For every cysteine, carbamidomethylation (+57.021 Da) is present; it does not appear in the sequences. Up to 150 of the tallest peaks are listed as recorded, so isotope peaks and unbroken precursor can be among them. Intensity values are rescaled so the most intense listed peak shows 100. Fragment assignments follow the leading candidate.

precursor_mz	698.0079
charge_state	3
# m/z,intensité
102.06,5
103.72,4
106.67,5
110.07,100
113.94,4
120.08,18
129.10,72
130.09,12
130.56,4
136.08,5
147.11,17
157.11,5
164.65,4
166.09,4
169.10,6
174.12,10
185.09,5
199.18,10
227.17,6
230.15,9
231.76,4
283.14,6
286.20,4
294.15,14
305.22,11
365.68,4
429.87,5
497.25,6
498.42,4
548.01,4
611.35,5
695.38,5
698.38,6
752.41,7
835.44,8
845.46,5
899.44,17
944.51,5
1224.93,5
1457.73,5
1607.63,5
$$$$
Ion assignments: y1 +K at 147.11, y2 +M[Oxidation] at 294.15, b4 at 497.25, b6 +VV at 695.38, b7 +G at 752.41, b8 +M[Oxidation] at 899.44, y1-H2O at 129.10, y1-NH3 at 130.09, y2-CH4SO at 230.15, y6-CH4SO at 611.35, y7-CH4SO at 698.38, y8-CH4SO at 845.46, b8-CH4SO at 835.44, internal PA at 169.10, internal SP at 185.09, internal PAN at 283.14, immonium H at 110.07, immonium F at 120.08
Candidates, best first: {"RPQDVVGM[Oxidation]HFFSPANVM[Oxidation]K": "90%"}
Bonds covered: 6 of 17 | Taxon: Cupriavidus necator

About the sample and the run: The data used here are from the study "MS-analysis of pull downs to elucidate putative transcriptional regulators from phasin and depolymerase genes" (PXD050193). Taxonomy: Cupriavidus necator H16. Recorded for this sample: strain: Re2058/pCB113 (derived from H16); material: promoter pull-down eluate from crude protein extract; medium: mineral salts medium with canola oil and urea; treatment: promoter DNA pull-down. Protein cleavage by trypsin. Mass spectrometer: Q Exactive HF. Note that fragments of known charge are reported as if singly charged.